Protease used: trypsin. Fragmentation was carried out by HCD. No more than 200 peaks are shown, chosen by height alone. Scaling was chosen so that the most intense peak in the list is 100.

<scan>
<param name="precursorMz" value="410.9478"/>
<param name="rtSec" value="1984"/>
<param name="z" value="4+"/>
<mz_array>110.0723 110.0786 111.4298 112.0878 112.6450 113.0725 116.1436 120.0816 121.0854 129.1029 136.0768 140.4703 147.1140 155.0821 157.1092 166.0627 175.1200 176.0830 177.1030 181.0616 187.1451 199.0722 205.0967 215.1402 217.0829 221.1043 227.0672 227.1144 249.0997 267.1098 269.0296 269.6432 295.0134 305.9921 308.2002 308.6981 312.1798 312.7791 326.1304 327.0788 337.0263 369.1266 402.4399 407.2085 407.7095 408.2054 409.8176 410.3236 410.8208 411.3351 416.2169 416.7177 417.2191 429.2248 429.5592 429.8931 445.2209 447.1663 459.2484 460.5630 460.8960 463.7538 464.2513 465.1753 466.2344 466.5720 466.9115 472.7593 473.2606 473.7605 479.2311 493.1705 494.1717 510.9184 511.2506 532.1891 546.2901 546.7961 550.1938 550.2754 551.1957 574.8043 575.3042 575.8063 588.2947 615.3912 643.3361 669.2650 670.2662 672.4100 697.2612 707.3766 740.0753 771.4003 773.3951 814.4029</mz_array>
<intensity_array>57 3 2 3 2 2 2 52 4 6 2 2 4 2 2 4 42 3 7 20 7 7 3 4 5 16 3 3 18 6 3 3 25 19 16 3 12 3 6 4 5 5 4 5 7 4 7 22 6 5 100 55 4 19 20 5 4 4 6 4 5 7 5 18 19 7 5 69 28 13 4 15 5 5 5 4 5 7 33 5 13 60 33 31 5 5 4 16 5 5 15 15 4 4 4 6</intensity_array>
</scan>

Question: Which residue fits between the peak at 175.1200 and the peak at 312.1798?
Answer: With a residue mass of 137.0589, histidine (H) matches the gap of 137.0598.

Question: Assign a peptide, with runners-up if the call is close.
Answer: [-17.0265]-QDEHGFISREFHR (prob. 0.99)

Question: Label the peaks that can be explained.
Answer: y1 (175.1200); y2 (312.1798); y3 (459.2484); y4 (588.2947); y6(2+) (416.2169); y7(2+) (472.7593); y8(2+) (546.2901); y9(2+) (574.8043); y10(2+) (643.3361); y10(3+) (429.2248); b2 (227.0672); b4 (493.1705); b5 (550.1938); b6 (697.2612); y1-H2O (157.1092); y6-NH3 (814.4029); y6-H2O(2+) (407.2085); y7-H2O(2+) (463.7538); a2 (199.0722); a4 (465.1753); a6 (669.2650); int(GF-CO) (177.1030); int(GF) (205.0967); int(EH-H2O) (249.0997); int(EH) (267.1098); imm(H) (110.0723); imm(R-NH3) (112.0878); imm(F) (120.0816); imm(F)+i (121.0854); y6(2+)+i (416.7177); y6(2+)+2i (417.2191); y10(3+)+i (429.5592); y10(3+)+2i (429.8931); y7-H2O(2+)+i (464.2513); y7(2+)+i (473.2606); y7(2+)+2i (473.7605); b4+i (494.1717); y8(2+)+i (546.7961); b5+i (551.1957); y9(2+)+i (575.3042); y9(2+)+2i (575.8063); a6+i (670.2662)

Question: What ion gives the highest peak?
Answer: The signal at m/z 416.2169 corresponds to y6(2+), namely the last 6 residues (SREFHR), charge 2+.

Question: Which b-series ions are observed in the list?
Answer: b2, b4, b5 and b6.

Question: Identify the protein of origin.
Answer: Alpha-crystallin B chain (CRYAB, P02511), residues 108 to 120.